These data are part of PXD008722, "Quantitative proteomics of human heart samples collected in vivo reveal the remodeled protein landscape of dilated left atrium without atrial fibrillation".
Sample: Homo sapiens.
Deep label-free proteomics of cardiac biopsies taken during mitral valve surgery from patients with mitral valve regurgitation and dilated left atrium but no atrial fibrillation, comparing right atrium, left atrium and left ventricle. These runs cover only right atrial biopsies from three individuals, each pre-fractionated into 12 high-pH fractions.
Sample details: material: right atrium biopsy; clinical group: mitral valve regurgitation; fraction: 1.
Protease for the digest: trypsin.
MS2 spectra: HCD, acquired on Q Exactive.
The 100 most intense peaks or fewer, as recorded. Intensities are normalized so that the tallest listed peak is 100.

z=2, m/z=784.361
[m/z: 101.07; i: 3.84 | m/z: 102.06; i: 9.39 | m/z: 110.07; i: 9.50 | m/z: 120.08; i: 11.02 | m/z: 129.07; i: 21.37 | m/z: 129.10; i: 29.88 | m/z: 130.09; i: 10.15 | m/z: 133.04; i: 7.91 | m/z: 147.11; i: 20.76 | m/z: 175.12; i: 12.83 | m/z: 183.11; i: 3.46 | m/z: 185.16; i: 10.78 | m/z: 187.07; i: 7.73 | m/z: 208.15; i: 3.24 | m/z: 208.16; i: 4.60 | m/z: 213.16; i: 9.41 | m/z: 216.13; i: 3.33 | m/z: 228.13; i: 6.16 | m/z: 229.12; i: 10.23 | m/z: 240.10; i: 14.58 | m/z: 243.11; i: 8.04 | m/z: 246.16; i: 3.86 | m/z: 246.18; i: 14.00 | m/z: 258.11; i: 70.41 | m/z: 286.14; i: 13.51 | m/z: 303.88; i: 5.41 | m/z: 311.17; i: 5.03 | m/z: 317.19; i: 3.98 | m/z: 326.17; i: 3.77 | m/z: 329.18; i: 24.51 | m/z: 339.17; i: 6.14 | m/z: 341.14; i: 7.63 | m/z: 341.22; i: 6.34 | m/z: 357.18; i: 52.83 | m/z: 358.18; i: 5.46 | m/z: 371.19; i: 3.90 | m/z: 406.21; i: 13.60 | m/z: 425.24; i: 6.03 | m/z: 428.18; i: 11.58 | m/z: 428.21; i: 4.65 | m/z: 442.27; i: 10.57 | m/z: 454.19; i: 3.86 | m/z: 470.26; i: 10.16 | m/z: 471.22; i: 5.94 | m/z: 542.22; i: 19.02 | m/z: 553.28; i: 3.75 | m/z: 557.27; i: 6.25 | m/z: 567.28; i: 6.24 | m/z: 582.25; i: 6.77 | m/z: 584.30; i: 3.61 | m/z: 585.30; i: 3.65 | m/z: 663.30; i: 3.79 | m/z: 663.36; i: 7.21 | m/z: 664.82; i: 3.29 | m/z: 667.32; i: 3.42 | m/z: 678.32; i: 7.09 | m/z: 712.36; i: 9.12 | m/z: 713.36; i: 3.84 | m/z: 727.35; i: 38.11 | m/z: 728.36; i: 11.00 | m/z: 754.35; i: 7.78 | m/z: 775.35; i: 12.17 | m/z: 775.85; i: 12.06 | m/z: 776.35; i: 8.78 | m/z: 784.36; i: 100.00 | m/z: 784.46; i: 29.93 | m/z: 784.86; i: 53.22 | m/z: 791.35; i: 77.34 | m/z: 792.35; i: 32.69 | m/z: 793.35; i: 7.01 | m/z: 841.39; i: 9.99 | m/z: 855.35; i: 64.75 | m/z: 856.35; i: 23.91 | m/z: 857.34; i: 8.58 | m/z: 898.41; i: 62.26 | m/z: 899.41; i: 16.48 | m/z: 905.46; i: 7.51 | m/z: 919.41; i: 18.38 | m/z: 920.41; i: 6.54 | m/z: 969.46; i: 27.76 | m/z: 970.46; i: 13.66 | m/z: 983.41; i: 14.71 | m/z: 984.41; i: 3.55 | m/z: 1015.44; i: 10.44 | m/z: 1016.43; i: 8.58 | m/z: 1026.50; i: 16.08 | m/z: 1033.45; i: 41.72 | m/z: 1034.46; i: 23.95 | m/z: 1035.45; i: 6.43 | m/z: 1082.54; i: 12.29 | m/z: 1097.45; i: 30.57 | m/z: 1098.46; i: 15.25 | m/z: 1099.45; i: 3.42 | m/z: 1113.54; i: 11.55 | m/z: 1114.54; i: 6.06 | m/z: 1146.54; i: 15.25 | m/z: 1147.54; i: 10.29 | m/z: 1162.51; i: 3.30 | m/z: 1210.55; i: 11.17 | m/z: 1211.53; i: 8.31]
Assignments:
mz,ion
147.11,y1
246.18,y2
406.21,y3
553.28,y4
667.32,y5
754.35,y6
841.39,y7
898.41,y8
1026.50,y9
1113.54,y10
557.27,y10++
664.82,y12++
240.10,b2
341.14,b3
542.22,b5
1015.44,b10
1162.51,b11
129.10,y1-H2O
130.09,y1-NH3
1210.55,y11-NH3
775.35,prec-H2O++
784.36,prec++
101.07,immonium Q
120.08,immonium F
133.04,immonium C(cam)
775.85,prec-H2O++ 13C
776.35,prec-H2O++ 13C2
784.86,prec++ 13C
899.41,y8 13C
1114.54,y10 13C
Potential peptides:
- [-17.0265]-QQTNSKGSSNFC[+57.0215]VK: 99%
Modifications: cyclisation to pyroglutamate on the N-terminus and carbamidomethylation on C12
Theoretical neutral mass: 1566.7097 Da
Backbone bonds with an ion: 12 of 13
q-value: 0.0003
From protein: S-adenosylhomocysteine hydrolase-like protein 1 (AHCYL1, O43865)
Measured neutral mass: 1566.707 Da
Residues whose order the peaks leave open: Q1-Q2